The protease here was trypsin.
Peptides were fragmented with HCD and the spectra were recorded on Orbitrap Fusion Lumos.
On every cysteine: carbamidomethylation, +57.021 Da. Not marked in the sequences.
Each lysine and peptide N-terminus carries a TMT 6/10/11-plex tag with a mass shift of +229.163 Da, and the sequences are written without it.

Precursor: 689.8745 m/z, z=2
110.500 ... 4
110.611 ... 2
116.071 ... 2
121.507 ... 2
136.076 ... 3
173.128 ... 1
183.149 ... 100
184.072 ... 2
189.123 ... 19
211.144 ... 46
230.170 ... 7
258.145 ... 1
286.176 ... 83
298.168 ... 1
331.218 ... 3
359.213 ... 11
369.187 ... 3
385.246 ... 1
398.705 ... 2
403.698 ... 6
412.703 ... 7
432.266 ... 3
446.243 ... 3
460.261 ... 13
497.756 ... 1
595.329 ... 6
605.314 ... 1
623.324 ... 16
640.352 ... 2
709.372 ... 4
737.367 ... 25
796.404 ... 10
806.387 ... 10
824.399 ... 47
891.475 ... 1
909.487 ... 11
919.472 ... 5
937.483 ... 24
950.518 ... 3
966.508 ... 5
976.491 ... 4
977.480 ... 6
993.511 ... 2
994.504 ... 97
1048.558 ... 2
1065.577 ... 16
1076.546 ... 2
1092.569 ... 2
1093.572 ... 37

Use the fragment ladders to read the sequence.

At charge 2+, a precursor m/z of 689.8745 gives a neutral mass of 1377.734 Da.

y ladder as read from the C-terminus, with water plus a proton (19.018) as the base:
y2 189.123: +170.105 = a gap (could be A + V, or G + L/I, in either order)
y3 286.176: +97.053 = P
y4 385.246: +99.070 = V
Subtracting the last y ion from MH+: 993.50 = a stretch that the mass alone does not identify

Beginning at a proton (1.007), read the b ions from the N-terminus:
b1 359.213: +358.206 = E with the terminal +229.16
b2 460.261: +101.048 = T
b3 623.324: +163.063 = Y
b4 737.367: +114.043 = N
b5 824.399: +87.032 = S
b6 937.483: +113.084 = L/I
b7 994.504: +57.021 = G
b8 1093.572: +99.068 = V
Delta mass, final b ion to full peptide (MH+ minus water): 267.16 = a stretch that the mass alone does not identify

Together the steps give ETYNSLGVP{170.105}, with each open stretch written as its mass. Mass does not tell L from I, so L stands for either.

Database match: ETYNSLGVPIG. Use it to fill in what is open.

170.105 Da is IG, whose residues add up to 170.106.
Its calculated mass is 1377.734 Da, and the precursor gives 1377.734.

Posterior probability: 99%
Interpreted peaks:
136.08,immonium Y
183.15,int(PI-28)
189.12,y2
211.14,int(PI)
230.17,whole tag
258.15,int(SLG)
286.18,y3
331.22,a1
359.21,b1
385.25,y4
432.27,a2
460.26,b2
595.33,a3
605.31,b3-18
623.32,b3
709.37,a4
737.37,b4
796.40,a5
806.39,b5-18
824.40,b5
909.49,a6
937.48,b6
966.51,a7
976.49,b7-18
977.48,b7-17
994.50,b7
1065.58,a8
1076.55,b8-17
1093.57,b8